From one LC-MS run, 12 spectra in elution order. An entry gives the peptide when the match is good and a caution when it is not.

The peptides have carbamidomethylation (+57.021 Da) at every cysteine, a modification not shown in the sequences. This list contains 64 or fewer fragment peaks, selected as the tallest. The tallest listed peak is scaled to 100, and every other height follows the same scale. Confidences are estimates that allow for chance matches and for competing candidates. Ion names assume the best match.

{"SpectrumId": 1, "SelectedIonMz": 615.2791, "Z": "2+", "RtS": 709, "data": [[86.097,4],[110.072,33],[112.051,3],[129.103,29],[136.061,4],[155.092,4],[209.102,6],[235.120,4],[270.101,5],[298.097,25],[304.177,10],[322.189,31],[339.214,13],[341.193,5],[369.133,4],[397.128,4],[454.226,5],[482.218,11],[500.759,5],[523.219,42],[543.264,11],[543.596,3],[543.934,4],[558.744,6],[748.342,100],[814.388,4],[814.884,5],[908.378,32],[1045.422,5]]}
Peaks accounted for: {"748.34": "y7", "908.38": "y8 +C", "1045.42": "y9 +H", "523.22": "y9++", "558.74": "y10++ +A", "322.19": "b3 +LAH", "482.22": "b4 +C", "304.18": "b3-H2O", "454.23": "a4", "209.10": "internal AH", "270.10": "internal HC-CO", "298.10": "internal HC", "369.13": "internal AHC", "86.10": "imm L/I", "110.07": "imm H"}
Proposed peptides:
1. LAHCPSTAGCR (confidence 90%)
From protein: Laminin subunit alpha (NEZAVI_LOCUS2891, A0A9P0GY12) | Precursor neutral mass: 1228.544 Da

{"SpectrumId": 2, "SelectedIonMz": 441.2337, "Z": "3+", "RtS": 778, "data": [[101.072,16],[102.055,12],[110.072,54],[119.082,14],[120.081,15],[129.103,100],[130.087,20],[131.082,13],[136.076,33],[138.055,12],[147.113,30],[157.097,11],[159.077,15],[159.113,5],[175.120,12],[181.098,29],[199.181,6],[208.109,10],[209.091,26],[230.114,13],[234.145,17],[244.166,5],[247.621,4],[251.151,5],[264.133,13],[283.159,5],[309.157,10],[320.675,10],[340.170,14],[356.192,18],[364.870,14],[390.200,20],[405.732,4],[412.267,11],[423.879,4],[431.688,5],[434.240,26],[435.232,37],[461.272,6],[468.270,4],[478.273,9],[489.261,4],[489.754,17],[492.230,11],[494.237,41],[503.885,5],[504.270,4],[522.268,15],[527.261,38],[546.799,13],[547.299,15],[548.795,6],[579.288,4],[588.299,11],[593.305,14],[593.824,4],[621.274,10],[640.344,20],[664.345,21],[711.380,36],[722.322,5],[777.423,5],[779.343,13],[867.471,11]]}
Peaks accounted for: {"147.11": "y1 +K", "390.20": "y3 +NE", "527.26": "y4 +H", "264.13": "y4++", "640.34": "y5 +L", "320.68": "y5++", "711.38": "y6 +A", "356.19": "y6++", "405.73": "y7++ +V", "867.47": "y8 +G", "434.24": "y8++", "548.80": "y10++ +TQ", "588.30": "b11++", "129.10": "y1-H2O", "130.09": "y1-NH3", "489.26": "y9-H2O++", "489.75": "y9-NH3++", "208.11": "b2-H2O", "209.09": "b2-NH3", "309.16": "b3-H2O", "494.24": "b5-H2O", "593.31": "b6-H2O", "664.35": "b7-H2O", "777.42": "b8-H2O", "579.29": "b11-H2O++", "101.07": "a1", "435.23": "prec-H2O+++", "157.10": "internal GV", "230.11": "internal TQ", "251.15": "internal LH", "102.06": "imm E", "110.07": "imm H"}
Proposed peptides:
1. QPTQGVALHNEK (confidence 99%)
From protein: Diphthine--ammonia ligase (NEZAVI_LOCUS127, A0A9P0E1R6) | Precursor neutral mass: 1320.679 Da

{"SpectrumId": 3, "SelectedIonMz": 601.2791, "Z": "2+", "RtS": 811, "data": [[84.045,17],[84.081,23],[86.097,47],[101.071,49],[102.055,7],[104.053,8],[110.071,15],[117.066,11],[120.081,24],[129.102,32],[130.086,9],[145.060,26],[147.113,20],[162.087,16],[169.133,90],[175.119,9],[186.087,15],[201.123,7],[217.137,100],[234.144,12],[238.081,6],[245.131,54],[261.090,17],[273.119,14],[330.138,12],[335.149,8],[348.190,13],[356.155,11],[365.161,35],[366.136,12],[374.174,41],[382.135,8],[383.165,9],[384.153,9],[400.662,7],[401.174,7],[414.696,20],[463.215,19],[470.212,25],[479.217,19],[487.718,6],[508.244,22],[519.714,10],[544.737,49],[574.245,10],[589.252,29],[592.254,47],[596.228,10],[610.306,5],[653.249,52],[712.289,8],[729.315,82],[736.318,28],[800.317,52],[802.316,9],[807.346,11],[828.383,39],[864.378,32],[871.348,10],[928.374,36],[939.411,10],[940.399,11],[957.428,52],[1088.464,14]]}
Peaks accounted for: {"147.11": "y1 +K", "234.14": "y2 +S", "348.19": "y3 +N", "463.22": "y4 +D", "592.25": "y5 +E", "729.32": "y6 +H", "365.16": "y6++", "828.38": "y7 +V", "414.70": "y7++", "957.43": "y8 +E", "479.22": "y8++", "1088.46": "y9 +M", "544.74": "y9++", "245.13": "b2 +LM", "374.17": "b3 +E", "610.31": "b5 +VH", "129.10": "y1-H2O", "130.09": "y1-NH3", "574.25": "y5-H2O", "712.29": "y6-NH3", "356.16": "y6-H2O++", "939.41": "y8-H2O", "940.40": "y8-NH3", "470.21": "y8-H2O++", "519.71": "b9-NH3++", "217.14": "a2", "261.09": "internal ME", "382.14": "internal HED", "84.05": "imm E-H2O", "84.08": "imm K-NH3", "86.10": "imm L/I", "102.06": "imm E", "104.05": "imm M", "110.07": "imm H"}
Proposed peptides:
1. LMEVHEDNSK (confidence 99%)
From protein: Uncharacterized protein (NEZAVI_LOCUS2566, A0A9P0E0N0) | Precursor neutral mass: 1200.544 Da

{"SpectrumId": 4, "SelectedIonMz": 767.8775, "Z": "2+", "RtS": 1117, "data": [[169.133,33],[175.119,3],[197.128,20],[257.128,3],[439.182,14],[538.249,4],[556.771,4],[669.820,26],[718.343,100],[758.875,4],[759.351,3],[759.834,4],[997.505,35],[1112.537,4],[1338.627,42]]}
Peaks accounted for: {"175.12": "y1 +R", "997.51": "y9", "1112.54": "y10 +D", "556.77": "y10++", "1338.63": "y12 +PE", "669.82": "y12++", "718.34": "y13++ +P", "197.13": "b2 +VP", "538.25": "b5 +PED", "169.13": "a2", "758.88": "prec-H2O++", "439.18": "internal PPED"}
Proposed peptides:
1. VPPEDPTHEISGTR (confidence 90%)
From protein: Dihydrolipoyllysine-residue succinyltransferase component of 2-oxoglutarate dehydrogenase complex, mitochondrial (NEZAVI_LOCUS3552, A0A9P0EA78) | Precursor neutral mass: 1533.740 Da

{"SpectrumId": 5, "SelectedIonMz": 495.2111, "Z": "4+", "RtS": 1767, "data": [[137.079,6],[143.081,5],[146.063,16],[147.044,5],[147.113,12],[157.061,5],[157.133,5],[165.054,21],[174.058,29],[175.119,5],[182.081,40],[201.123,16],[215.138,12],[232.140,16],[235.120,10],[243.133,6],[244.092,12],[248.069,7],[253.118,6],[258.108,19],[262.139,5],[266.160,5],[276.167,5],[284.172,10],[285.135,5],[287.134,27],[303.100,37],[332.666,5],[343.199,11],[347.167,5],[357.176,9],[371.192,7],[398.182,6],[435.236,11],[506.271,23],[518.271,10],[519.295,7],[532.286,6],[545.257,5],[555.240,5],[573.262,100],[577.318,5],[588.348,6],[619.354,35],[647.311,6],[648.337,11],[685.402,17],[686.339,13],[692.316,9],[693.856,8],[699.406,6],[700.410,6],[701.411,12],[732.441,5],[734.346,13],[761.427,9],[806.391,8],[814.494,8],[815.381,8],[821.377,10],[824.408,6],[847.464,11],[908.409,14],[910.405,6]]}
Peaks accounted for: {"147.11": "y1 +K", "284.17": "y2 +H", "518.27": "y4 +AY", "647.31": "y5 +E", "734.35": "y6 +S", "821.38": "y7 +S", "908.41": "y8 +S", "398.18": "b3 +YPH", "545.26": "b4 +F", "692.32": "b5 +F", "266.16": "y2-H2O"}
Proposed peptides:
1. YPHFFMSCSSSEAYHK (confidence 90%)
From protein: SUEL-type lectin domain-containing protein (NEZAVI_LOCUS10543, A0A9P0HGU7) | Precursor neutral mass: 1976.815 Da

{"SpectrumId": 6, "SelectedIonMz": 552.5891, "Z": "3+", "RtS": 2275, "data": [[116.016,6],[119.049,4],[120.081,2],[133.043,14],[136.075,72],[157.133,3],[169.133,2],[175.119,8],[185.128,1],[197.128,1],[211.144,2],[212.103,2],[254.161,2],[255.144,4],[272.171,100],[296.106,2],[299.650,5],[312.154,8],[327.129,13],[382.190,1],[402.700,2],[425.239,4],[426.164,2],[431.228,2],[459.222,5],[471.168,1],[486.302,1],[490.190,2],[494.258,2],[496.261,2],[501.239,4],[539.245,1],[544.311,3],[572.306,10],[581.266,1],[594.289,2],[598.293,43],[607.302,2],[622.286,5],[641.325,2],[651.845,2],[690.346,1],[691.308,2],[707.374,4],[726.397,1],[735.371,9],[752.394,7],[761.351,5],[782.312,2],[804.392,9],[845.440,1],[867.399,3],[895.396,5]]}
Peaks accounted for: {"175.12": "y1 +R", "272.17": "y2 +P", "501.24": "y4 +ND", "598.29": "y5 +P", "299.65": "y5++", "761.35": "y6 +Y", "211.14": "b2 +LP", "425.24": "b4 +VD", "572.31": "b5 +F", "735.37": "b6 +Y", "895.40": "b7 +C", "254.16": "y2-H2O", "255.14": "y2-NH3", "581.27": "y5-NH3", "544.31": "a5", "707.37": "a6", "867.40": "a7", "169.13": "internal PV-CO", "197.13": "internal PV", "212.10": "internal PN", "312.15": "internal PVD", "327.13": "internal PND", "426.16": "internal DFY", "459.22": "internal PVDF", "471.17": "internal FYC", "490.19": "internal YPND", "622.29": "internal PVDFY", "782.31": "internal PVDFYC", "120.08": "imm F", "133.04": "imm C(cam)", "136.08": "imm Y"}
Proposed peptides:
1. LPVDFYCYPNDPR (confidence 99%)
From protein: Uncharacterized protein (NEZAVI_LOCUS6972, A0A9P0H7W1) | Precursor neutral mass: 1654.745 Da

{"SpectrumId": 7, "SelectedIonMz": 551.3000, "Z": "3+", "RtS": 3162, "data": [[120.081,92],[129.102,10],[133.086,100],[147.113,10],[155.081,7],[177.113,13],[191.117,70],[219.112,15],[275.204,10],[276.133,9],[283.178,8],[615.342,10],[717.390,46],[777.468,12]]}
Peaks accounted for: {"147.11": "y1 +K", "275.20": "y2 +K", "615.34": "y10++", "717.39": "y12++ +GF", "219.11": "b2 +AF", "276.13": "b3 +G", "129.10": "y1-H2O", "191.12": "a2", "120.08": "imm F"}
Proposed peptides:
1. AFGFAYLEHLLDKK (confidence 90%)
From protein: ubiquitinyl hydrolase 1 (NEZAVI_LOCUS14940, A0A9P0HT15) | Precursor neutral mass: 1650.878 Da

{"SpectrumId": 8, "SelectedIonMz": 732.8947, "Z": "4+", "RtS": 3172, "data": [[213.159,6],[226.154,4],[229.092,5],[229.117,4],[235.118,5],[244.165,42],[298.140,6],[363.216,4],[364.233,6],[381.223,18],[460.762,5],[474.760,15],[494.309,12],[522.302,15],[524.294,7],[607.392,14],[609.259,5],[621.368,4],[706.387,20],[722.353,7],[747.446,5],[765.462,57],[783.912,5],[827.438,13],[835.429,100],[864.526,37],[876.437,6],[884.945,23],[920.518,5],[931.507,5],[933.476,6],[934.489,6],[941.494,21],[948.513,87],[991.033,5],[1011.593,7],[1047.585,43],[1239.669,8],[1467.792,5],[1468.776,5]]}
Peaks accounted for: {"244.17": "y2 +PK", "381.22": "y3 +H", "494.31": "y4 +I", "607.39": "y5 +I", "765.46": "y7 +GT", "864.53": "y8 +V", "1011.59": "y9 +F", "1239.67": "y11 +NN", "783.91": "y14++ +VNN", "827.44": "y15++ +S", "884.95": "y16++ +D", "941.49": "y17++ +L", "991.03": "y18++ +V", "364.23": "b3 +LLH", "706.39": "b6 +QDV", "835.43": "b7 +E", "948.51": "b8 +I", "474.76": "b8++", "1047.59": "b9 +V", "524.29": "b9++", "226.15": "y2-H2O", "363.22": "y3-H2O", "747.45": "y7-H2O", "876.44": "y16-NH3++", "920.52": "a8", "213.16": "internal IV", "229.09": "internal NN", "229.12": "internal VE", "235.12": "internal HP"}
Proposed peptides:
1. LLHQDVEIVLDSVNNNNFVGTIIHPK (confidence 99%)
From protein: Staphylococcal nuclease domain-containing protein 1 (NEZAVI_LOCUS5186, A0A9P0EE14) | Precursor neutral mass: 2927.550 Da

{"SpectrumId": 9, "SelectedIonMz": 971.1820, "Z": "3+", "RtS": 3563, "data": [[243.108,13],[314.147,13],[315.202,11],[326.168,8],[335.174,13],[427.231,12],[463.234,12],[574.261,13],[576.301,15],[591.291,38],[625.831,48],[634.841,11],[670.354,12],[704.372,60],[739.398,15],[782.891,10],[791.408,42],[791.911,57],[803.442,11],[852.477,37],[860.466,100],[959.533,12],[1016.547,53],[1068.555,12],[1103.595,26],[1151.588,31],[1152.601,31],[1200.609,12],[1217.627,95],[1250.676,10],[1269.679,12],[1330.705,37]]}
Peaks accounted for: {"335.17": "y3 +GMK", "463.23": "y4 +Q", "591.29": "y5 +Q", "704.37": "y6 +I", "803.44": "y7 +V", "860.47": "y8 +G", "959.53": "y9 +V", "1016.55": "y10 +G", "1103.60": "y11 +S", "1217.63": "y12 +N", "1330.71": "y13 +I", "739.40": "b7", "852.48": "b8 +L", "1068.56": "b10 +SE", "574.26": "y5-NH3", "1200.61": "y12-NH3", "1151.59": "b11-H2O", "243.11": "internal NQ", "314.15": "internal ANQ", "326.17": "internal PEV", "427.23": "internal ANQI", "1152.60": "b11-H2O M+1"}
Proposed peptides:
1. IPEVTQALSETVANQINSGVGVIQQGMK (confidence 99%)
From protein: Neuropeptide (NEZAVI_LOCUS15768, A0A9P0MZJ6) | Precursor neutral mass: 2910.524 Da

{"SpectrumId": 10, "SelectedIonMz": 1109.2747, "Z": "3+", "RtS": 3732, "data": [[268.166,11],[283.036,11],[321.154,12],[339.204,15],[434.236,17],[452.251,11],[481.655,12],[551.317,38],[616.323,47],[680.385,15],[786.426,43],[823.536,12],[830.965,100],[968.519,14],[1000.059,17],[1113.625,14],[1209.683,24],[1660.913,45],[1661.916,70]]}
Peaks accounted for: {"616.32": "y6", "786.43": "y8 +GI", "1209.68": "y12", "1660.91": "y17", "830.97": "y17++", "1000.06": "y21++", "1113.63": "y23-NH3++", "968.52": "b10-H2O", "268.17": "internal PLG", "339.20": "internal PLGA", "452.25": "internal PGPSI", "551.32": "internal PGPSIV", "1661.92": "y17 M+1"}
Proposed peptides:
1. LIAASQSPAFPIMPLGAPGPSIVPQVGIPAAMAR (confidence 60%)
2. other (confidence 40%)
Precursor neutral mass: 3324.802 Da

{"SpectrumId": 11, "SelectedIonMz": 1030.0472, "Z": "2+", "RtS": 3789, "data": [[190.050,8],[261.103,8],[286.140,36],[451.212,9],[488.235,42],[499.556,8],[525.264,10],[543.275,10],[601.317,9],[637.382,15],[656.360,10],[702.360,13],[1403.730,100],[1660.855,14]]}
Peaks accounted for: {"488.24": "y4", "601.32": "y5 +L", "702.36": "y6 +T", "1403.73": "y12", "1660.86": "y15 +GSL", "286.14": "b3 +GID", "543.28": "b6 +IGS", "656.36": "b7 +L", "525.26": "b6-H2O"}
Proposed peptides:
1. GIDIGSLPFVMNLTLPDEK (confidence 90%)
From protein: ATP-dependent RNA helicase (NEZAVI_LOCUS6740, A0A9P0MEV1) | Precursor neutral mass: 2058.080 Da

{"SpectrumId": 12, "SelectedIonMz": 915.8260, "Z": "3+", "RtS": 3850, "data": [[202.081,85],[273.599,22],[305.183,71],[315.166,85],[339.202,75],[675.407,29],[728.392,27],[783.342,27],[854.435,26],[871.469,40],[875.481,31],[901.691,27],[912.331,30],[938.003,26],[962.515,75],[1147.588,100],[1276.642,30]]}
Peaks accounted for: {"305.18": "y3 +TGK", "675.41": "y7", "875.48": "y9 +AE", "962.52": "y10 +S", "1147.59": "y12 +GQ", "1276.64": "y13 +E", "938.00": "y18++", "202.08": "b2 +SN", "315.17": "b3 +L", "871.47": "b9", "854.44": "b9-NH3", "339.20": "internal PLQ"}
Proposed peptides:
1. SNLVGMGIVPLQFLEGQSAESLGLTGK (confidence 90%)
From protein: Cytoplasmic aconitate hydratase (NEZAVI_LOCUS1734, A0A9P0H2T1) | Precursor neutral mass: 2744.456 Da

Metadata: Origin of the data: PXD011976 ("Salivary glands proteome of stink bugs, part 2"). In terms of species, the sample is from Nezara viridula. Salivary glands from four mature females dissected, crushed and sonicated in extraction buffer; reduced, alkylated, cleaned up with a 2D Clean-Up Kit, digested in solution with trypsin; LC-MS/MS on Q Exactive Plus, positive ion mode. Sample conditions: material: salivary glands; sex and stage: mature female; extract: soluble protein extract, trypsin digest. The digest was prepared with trypsin. Instrument: Q Exactive Plus.